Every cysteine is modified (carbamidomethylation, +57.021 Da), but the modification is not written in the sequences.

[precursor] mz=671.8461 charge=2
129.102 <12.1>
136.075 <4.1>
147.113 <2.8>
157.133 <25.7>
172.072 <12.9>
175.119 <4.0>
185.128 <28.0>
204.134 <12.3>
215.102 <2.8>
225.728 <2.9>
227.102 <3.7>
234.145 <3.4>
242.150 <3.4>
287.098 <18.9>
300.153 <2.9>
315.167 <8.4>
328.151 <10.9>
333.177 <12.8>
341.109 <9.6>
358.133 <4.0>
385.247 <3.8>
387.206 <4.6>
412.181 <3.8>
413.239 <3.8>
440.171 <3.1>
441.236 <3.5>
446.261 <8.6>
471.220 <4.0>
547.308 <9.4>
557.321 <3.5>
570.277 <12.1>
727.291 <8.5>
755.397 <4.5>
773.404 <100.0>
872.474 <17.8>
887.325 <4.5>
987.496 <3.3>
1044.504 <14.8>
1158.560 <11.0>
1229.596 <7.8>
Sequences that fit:
* IANGDVPETIEGK, 0.99
Modified residues: none
Elemental formula: C57H95N15O22
Precursor mass error: +0.0 ppm
Matched intensity: 82%
Bonds covered: 10 of 12
Measured neutral mass: 1341.678 Da
Order not fixed by the main ion series: N3-G4, P7-E8
Assignments:
y1	147.113
y2	204.134
y3	333.177
y4	446.261
y5	547.308
y7	773.404
y7 2+	387.206
y8	872.474
y9	987.496
y11	1158.560
y12	1229.596
b2	185.128
b5	471.220
y1-H2O	129.102
y3-H2O	315.167
y7-H2O	755.397
a2	157.133
internal NG	172.072
internal DV	215.102
internal PE	227.102
internal NGD	287.098
internal IEG	300.153
internal PET	328.151
internal ANGD	358.133
internal PETI	441.236
internal PETIE	570.277

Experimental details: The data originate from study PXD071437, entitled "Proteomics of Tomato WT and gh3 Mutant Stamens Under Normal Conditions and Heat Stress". Taxonomy: Solanum lycopersicum. The enzyme used for digestion was trypsin. Recorded on Q Exactive.